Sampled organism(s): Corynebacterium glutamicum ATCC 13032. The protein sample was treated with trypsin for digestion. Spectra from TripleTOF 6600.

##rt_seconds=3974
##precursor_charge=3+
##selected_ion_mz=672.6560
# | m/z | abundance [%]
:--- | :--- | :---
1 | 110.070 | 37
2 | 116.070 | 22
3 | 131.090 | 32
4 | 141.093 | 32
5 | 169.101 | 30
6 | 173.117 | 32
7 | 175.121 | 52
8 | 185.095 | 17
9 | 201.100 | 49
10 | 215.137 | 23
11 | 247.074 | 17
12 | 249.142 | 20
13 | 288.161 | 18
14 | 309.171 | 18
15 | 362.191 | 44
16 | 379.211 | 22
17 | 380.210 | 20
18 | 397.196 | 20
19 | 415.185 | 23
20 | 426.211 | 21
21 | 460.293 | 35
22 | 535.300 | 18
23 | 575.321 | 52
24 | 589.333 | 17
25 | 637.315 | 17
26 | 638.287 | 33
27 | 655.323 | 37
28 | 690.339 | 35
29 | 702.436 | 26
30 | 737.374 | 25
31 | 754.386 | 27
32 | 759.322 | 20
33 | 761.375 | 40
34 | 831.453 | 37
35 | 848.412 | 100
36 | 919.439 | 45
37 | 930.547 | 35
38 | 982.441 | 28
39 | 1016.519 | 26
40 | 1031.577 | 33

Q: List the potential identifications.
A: QLHFEVMDPASADDATIR
Probability: 0.99
Alternative assignments: -

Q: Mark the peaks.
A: 175.121 is y1; 460.293 is y4; 575.321 is y5; 288.161 is y5(2+); 690.339 is y6; 761.375 is y7; 848.412 is y8; 919.439 is y9; 1016.519 is y10; 379.211 is b3; 655.323 is b5; 754.386 is b6; 637.315 is b5-H2O; 638.287 is b5-NH3; 737.374 is b6-NH3; 982.441 is b8-H2O; 247.074 is internal-MD; 110.070 is H immonium

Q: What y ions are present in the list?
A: y1, y4, y5, y6, y7, y8, y9 and y10.